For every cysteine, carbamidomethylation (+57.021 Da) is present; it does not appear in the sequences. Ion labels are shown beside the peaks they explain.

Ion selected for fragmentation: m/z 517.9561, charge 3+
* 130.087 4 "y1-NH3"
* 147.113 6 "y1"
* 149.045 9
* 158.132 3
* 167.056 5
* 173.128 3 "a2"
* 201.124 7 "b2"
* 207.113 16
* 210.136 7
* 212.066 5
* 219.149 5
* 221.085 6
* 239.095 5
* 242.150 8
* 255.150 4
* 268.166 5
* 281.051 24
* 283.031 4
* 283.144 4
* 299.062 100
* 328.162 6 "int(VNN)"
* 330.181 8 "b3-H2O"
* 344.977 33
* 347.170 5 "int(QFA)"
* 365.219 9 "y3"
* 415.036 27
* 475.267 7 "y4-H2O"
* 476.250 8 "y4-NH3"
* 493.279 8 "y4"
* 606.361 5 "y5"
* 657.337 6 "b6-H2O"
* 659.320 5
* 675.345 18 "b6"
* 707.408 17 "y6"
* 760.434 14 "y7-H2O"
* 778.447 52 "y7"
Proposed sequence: ISFVNNVATLQFAK
Confidence: 99%
Also possible: none
Modified residues: none | Monoisotopic mass: 1550.8457 Da | Intensity explained: 40% | Bonds covered: 8 of 13 | Protein match: Titin (Ttn, A2ASS6) | Protein positions: 6547-6560 | Organism: Mus musculus | Measured neutral mass: 1550.846 Da | Stretches of unproven order: I1-S2, F3-N6, F12-A13

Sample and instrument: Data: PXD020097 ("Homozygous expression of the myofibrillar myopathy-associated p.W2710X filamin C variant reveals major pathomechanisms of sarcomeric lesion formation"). In terms of species, the sample is from Mus musculus. The sample: material: soleus muscle fiber sarcoplasm, laser-microdissected; extract: tryptic digest. Protein cleavage by trypsin. Instrument = Q Exactive.